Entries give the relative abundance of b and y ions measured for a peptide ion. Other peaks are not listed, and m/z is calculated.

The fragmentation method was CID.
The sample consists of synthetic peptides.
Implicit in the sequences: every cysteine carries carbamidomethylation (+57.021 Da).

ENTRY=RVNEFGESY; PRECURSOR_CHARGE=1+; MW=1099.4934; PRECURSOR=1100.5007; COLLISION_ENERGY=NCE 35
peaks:
> 944.400: 1% y8
> 919.427: 26% b8
> 845.331: 1% y7
> 832.395: 100% b7
> 731.288: 1% y6
> 703.352: 13% b6
> 646.331: 6% b5
> 602.246: 2% y5
> 499.262: 29% b4
> 455.177: 1% y4
> 370.220: 4% b3

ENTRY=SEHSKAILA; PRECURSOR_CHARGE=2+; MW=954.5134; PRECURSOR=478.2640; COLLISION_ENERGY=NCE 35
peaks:
> 868.489: 1% y8
> 866.473: 3% b8
> 753.389: 30% b7
> 739.446: 8% y7
> 640.305: 5% b6
> 602.387: 14% y6
> 569.268: 3% b5
> 515.355: 3% y5
> 441.173: 3% b4
> 434.748: 29% y8++
> 433.740: 100% b8++
> 387.260: 1% y4
> 377.198: 8% b7++
> 370.227: 78% y7++
> 354.141: 8% b3
> 320.656: 1% b6++
> 316.223: 1% y3
> 285.138: 1% b5++
> 258.181: 1% y5++
> 217.082: 3% b2
> 203.139: 13% y2

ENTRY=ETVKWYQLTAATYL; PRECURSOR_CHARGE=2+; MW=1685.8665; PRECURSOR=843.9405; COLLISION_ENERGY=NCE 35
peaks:
> 1557.831: 1% y13
> 1555.779: 1% b13
> 1392.716: 59% b12
> 1357.715: 11% y11
> 1291.668: 63% b11
> 1229.620: 9% y10
> 1220.631: 50% b10
> 1149.594: 56% b9
> 1048.546: 71% b8
> 1043.541: 10% y9
> 935.462: 35% b7
> 880.477: 22% y8
> 807.404: 41% b6
> 752.419: 32% y7
> 728.895: 6% y12++
> 696.862: 100% b12++
> 679.361: 23% y11++
> 646.338: 46% b11++
> 644.340: 11% b5
> 639.335: 58% y6
> 610.819: 13% b10++
> 575.301: 7% b9++
> 538.287: 16% y5
> 524.777: 3% b8++
> 468.235: 4% b7++
> 467.250: 16% y4
> 458.261: 12% b4
> 396.213: 23% y3
> 330.166: 3% b3
> 295.165: 32% y2

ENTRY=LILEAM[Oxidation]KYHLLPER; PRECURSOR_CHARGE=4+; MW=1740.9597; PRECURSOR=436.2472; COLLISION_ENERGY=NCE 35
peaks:
> 1228.676: 1% b10
> 1115.592: 1% b9
> 1055.600: 1% y8
> 978.533: 1% b8
> 927.505: 1% y7
> 815.470: 1% b7
> 784.431: 1% b13++
> 764.441: 1% y6
> 758.403: 1% y12++
> 701.861: 5% y11++
> 687.375: 1% b6
> 671.384: 15% b11++
> 637.340: 13% y10++
> 627.382: 4% y5
> 614.842: 14% b10++
> 601.821: 2% y9++
> 558.299: 25% b9++
> 543.632: 100% y13+++
> 540.339: 4% b5
> 528.303: 2% y8++
> 523.290: 8% b13+++
> 514.298: 8% y4
> 489.770: 1% b8++
> 480.276: 1% b12+++
> 469.302: 1% b4
> 468.243: 10% y11+++
> 464.256: 1% y7++
> 447.925: 4% b11+++
> 425.229: 16% y10+++
> 410.230: 6% b10+++
> 408.238: 7% b7++
> 401.550: 38% y9+++
> 401.214: 38% y3
> 382.724: 1% y6++
> 352.538: 1% y8+++
> 340.259: 3% b3
> 314.195: 2% y5++
> 304.162: 2% y2
> 257.653: 1% y4++
> 255.485: 1% y6+++
> 227.175: 43% b2
> 201.111: 4% y3++
> 175.119: 6% y1
> 152.584: 1% y2++

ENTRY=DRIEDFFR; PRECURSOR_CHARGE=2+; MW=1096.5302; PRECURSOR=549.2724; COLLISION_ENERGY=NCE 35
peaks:
> 923.426: 9% b7
> 826.409: 10% y6
> 776.357: 5% b6
> 713.325: 6% y5
> 629.289: 59% b5
> 584.283: 8% y4
> 514.262: 15% b4
> 491.759: 100% y7++
> 469.256: 70% y3
> 462.217: 1% b7++
> 413.708: 1% y6++
> 388.682: 1% b6++
> 385.219: 1% b3
> 357.166: 1% y5++
> 322.187: 2% y2
> 315.148: 1% b5++
> 272.135: 3% b2
> 175.119: 4% y1

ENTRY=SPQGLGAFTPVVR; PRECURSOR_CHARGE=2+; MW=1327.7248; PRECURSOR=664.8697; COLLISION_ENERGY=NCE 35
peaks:
> 1241.700: 1% y12
> 1154.620: 4% b12
> 1144.647: 4% y11
> 1055.552: 1% b11
> 1016.589: 24% y10
> 959.567: 10% y9
> 956.484: 1% b10
> 859.431: 12% b9
> 846.483: 100% y8
> 789.462: 22% y7
> 758.383: 10% b8
> 718.425: 42% y6
> 621.354: 6% y12++
> 611.315: 14% b7
> 572.827: 16% y11++
> 571.356: 26% y5
> 540.278: 7% b6
> 508.798: 1% y10++
> 483.256: 25% b5
> 480.287: 1% y9++
> 470.309: 30% y4
> 423.745: 1% y8++
> 395.235: 1% y7++
> 373.256: 1% y3
> 370.172: 6% b4
> 359.716: 1% y6++
> 313.151: 2% b3
> 274.187: 2% y2

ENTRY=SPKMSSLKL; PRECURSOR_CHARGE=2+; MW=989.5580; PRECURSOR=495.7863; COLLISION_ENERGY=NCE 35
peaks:
> 903.533: 1% y8
> 859.471: 6% b8
> 806.480: 9% y7
> 731.376: 100% b7
> 678.385: 21% y6
> 618.292: 7% b6
> 547.345: 26% y5
> 531.260: 5% b5
> 460.313: 4% y4
> 452.270: 17% y8++
> 444.228: 9% b4
> 430.239: 22% b8++
> 403.744: 65% y7++
> 373.281: 3% y3
> 366.191: 1% b7++
> 339.696: 1% y6++
> 313.187: 4% b3
> 309.649: 1% b6++
> 266.133: 1% b5++
> 260.197: 15% y2
> 185.092: 4% b2

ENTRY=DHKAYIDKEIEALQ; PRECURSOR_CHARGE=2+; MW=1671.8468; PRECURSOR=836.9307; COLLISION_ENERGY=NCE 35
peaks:
> 1557.827: 1% y13
> 1526.785: 5% b13
> 1420.768: 4% y12
> 1413.701: 7% b12
> 1342.664: 7% b11
> 1292.673: 9% y11
> 1221.636: 7% y10
> 1213.621: 10% b10
> 1100.537: 3% b9
> 1058.573: 6% y9
> 971.495: 3% b8
> 945.489: 7% y8
> 843.400: 6% b7
> 830.462: 2% y7
> 779.417: 58% y13++
> 763.896: 100% b13++
> 728.373: 12% b6
> 710.888: 7% y12++
> 707.354: 19% b12++
> 702.367: 1% y6
> 671.836: 4% b11++
> 615.289: 6% b5
> 611.322: 1% y10++
> 607.314: 2% b10++
> 573.324: 1% y5
> 550.772: 1% b9++
> 529.790: 1% y9++
> 486.251: 1% b8++
> 473.248: 1% y8++
> 460.240: 2% y4
> 452.225: 5% b4
> 422.203: 1% b7++
> 381.188: 3% b3
> 331.198: 1% y3
> 260.160: 2% y2
> 253.093: 3% b2

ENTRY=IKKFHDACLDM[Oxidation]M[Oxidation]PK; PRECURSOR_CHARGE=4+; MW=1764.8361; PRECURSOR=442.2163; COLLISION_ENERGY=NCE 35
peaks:
> 1000.503: 1% b8
> 840.473: 1% b7
> 769.436: 1% b6
> 766.347: 1% y6
> 762.836: 1% y12++
> 761.846: 1% b12++
> 688.328: 2% b11++
> 654.409: 6% b5
> 653.263: 19% y5
> 625.254: 1% y10++
> 614.811: 9% b10++
> 557.297: 14% b9++
> 551.591: 1% y13+++
> 540.584: 3% b13+++
> 538.236: 31% y4
> 517.350: 1% b4
> 508.893: 9% y12+++
> 508.233: 9% b12+++
> 500.755: 63% b8++
> 499.211: 1% y8++
> 466.195: 1% y11+++
> 463.693: 1% y7++
> 459.221: 8% b11+++
> 420.740: 2% b7++
> 410.210: 100% b10+++
> 391.201: 4% y3
> 385.221: 1% b6++
> 383.677: 4% y6++
> 371.867: 18% b9+++
> 370.281: 1% b3
> 334.173: 12% b8+++
> 327.135: 6% y5++
> 269.622: 4% y4++
> 259.178: 1% b4++
> 257.150: 1% b6+++
> 244.166: 11% y2
> 242.186: 1% b2
> 196.104: 1% y3++
> 173.121: 1% b4+++
> 147.113: 1% y1

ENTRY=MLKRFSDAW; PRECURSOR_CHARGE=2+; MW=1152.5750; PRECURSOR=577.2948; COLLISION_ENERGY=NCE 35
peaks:
> 1022.542: 12% y8
> 949.492: 76% b8
> 909.458: 48% y7
> 878.455: 72% b7
> 781.363: 41% y6
> 763.428: 18% b6
> 676.396: 15% b5
> 625.262: 6% y5
> 529.328: 24% b4
> 511.775: 48% y8++
> 478.193: 5% y4
> 475.250: 100% b8++
> 455.233: 56% y7++
> 439.731: 50% b7++
> 391.185: 6% y6++
> 391.161: 6% y3
> 382.218: 5% b6++
> 373.227: 16% b3
> 276.134: 35% y2
> 265.168: 1% b4++
> 245.132: 12% b2
> 205.097: 38% y1

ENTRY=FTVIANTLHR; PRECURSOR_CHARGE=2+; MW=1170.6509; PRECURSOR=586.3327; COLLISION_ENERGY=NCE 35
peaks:
> 1024.590: 7% y9
> 997.547: 23% b9
> 923.542: 24% y8
> 860.488: 3% b8
> 824.474: 76% y7
> 747.404: 6% b7
> 711.390: 100% y6
> 646.356: 6% b6
> 640.353: 51% y5
> 532.313: 18% b5
> 526.310: 18% y4
> 512.799: 23% y9++
> 499.277: 11% b9++
> 462.275: 55% y8++
> 461.276: 16% b4
> 425.262: 13% y3
> 412.741: 11% y7++
> 356.198: 10% y6++
> 348.192: 11% b3
> 320.680: 2% y5++
> 312.178: 22% y2
> 249.123: 10% b2
> 175.119: 10% y1

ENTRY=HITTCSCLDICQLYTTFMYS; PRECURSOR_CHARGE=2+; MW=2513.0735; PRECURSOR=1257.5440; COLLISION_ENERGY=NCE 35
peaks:
> 1967.866: 11% b16
> 1901.812: 1% y15
> 1866.818: 9% b15
> 1814.780: 1% y14
> 1765.771: 28% b14
> 1654.749: 1% y13
> 1602.707: 31% b13
> 1489.623: 11% b12
> 1426.638: 6% y11
> 1361.565: 12% b11
> 1313.554: 12% y10
> 1205.023: 100% b19++
> 1201.534: 32% b10
> 1153.523: 6% y9
> 1123.491: 40% b18++
> 1088.450: 9% b9
> 1057.971: 24% b17++
> 1025.465: 4% y8
> 973.423: 10% b8
> 933.913: 1% b15++
> 912.381: 12% y7
> 883.389: 1% b14++
> 860.339: 2% b7
> 801.857: 1% b13++
> 749.317: 10% y6
> 700.308: 1% b6
> 681.286: 1% b11++
> 648.270: 2% y5
> 613.276: 1% b5
> 547.222: 6% y4
> 453.246: 2% b4
> 400.154: 1% y3

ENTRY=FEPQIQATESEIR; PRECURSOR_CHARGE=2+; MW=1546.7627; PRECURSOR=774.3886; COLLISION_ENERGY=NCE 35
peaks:
> 1373.658: 1% b12
> 1271.659: 3% y11
> 1260.574: 1% b11
> 1174.606: 1% y10
> 1131.532: 1% b10
> 1046.548: 3% y9
> 1044.500: 1% b9
> 933.464: 6% y8
> 915.457: 1% b8
> 814.409: 1% b7
> 805.405: 3% y7
> 743.372: 2% b6
> 734.368: 2% y6
> 700.854: 1% y12++
> 636.333: 100% y11++
> 633.320: 1% y5
> 615.314: 3% b5
> 504.278: 2% y4
> 502.230: 1% b4
> 467.235: 1% y8++
> 417.246: 1% y3
> 374.171: 1% b3
> 288.203: 1% y2
> 277.118: 1% b2

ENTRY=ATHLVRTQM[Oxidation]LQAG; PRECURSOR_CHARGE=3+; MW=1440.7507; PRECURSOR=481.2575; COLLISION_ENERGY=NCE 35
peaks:
> 1167.630: 1% b10
> 1054.546: 1% b9
> 907.511: 1% b8
> 779.452: 1% b7
> 764.361: 1% y7
> 683.867: 25% b12++
> 678.405: 1% b6
> 663.313: 1% y6
> 648.348: 100% b11++
> 635.340: 2% y11++
> 584.319: 10% b10++
> 566.811: 1% y10++
> 535.254: 1% y5
> 527.777: 4% b9++
> 522.303: 1% b5
> 510.269: 1% y9++
> 460.735: 1% y8++
> 454.259: 2% b8++
> 423.235: 5% b4
> 390.230: 2% b7++
> 388.219: 1% y4
> 339.706: 1% b6++
> 310.151: 1% b3
> 275.135: 1% y3
> 212.121: 1% b4++
> 173.092: 1% b2
> 147.076: 7% y2